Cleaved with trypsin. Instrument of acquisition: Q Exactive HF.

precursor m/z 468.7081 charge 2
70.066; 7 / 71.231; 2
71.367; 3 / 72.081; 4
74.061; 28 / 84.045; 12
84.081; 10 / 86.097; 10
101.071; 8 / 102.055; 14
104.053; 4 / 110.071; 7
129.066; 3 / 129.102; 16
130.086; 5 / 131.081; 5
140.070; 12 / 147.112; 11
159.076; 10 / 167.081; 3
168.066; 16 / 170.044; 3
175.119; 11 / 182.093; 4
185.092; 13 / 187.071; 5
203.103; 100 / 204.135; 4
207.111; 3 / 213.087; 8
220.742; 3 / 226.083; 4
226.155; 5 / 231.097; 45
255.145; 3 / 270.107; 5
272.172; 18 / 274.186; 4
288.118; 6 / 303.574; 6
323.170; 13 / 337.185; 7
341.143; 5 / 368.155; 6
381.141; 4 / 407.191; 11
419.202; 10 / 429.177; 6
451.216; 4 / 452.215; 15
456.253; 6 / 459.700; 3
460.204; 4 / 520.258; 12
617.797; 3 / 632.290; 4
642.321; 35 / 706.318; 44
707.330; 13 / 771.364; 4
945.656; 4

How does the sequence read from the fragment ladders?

The neutral mass calculated from the precursor m/z 468.7081 and charge 2+ is 935.402 Da.

The y ladder begins at 19.018 (water plus a proton) and is read from the C-terminus:
y1 175.119: +156.101 = R
y2 272.172: +97.053 = P
y3 419.202: +147.030 = M(+15.99)
y4 520.258: +101.056 = T
y? 706.318: +186.060 = maybe W, or A + D, or E + G; order not shown
From the last y ion to the whole peptide (MH+): 230.09 = maybe E + T, or M + V; order not shown

b ladder from the N-terminus, baseline proton = 1.007:
b2 231.097: +230.090 = maybe E + T, or M + V; order not shown
b3 288.118: +57.021 = G

From b 288.118, y 520.258 and the neutral mass: 129.04 = E

Sequence with mass gaps: [230.090]GETM[Oxidation]PR.

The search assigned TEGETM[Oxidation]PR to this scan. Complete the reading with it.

230.090: TE, 230.090 by calculation
The whole peptide comes to 935.402 Da, against 935.402 measured.

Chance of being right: 0.99
Annotated peaks:
m/z 175.12: y1
m/z 272.17: y2
m/z 419.20: y3
m/z 520.26: y4
m/z 706.32: y6
m/z 231.10: b2
m/z 288.12: b3
m/z 255.15: y2-NH3
m/z 456.25: y4-CH4SO
m/z 642.32: y6-CH4SO
m/z 771.36: y7-CH4SO
m/z 213.09: b2-H2O
m/z 270.11: b3-H2O
m/z 74.06: a1
m/z 203.10: a2
m/z 459.70: prec-H2O++
m/z 159.08: int(EG-CO)
m/z 187.07: int(EG)
m/z 70.07: imm(P)
m/z 84.05: imm(E-H2O)
m/z 102.06: imm(E)
m/z 104.05: imm(M)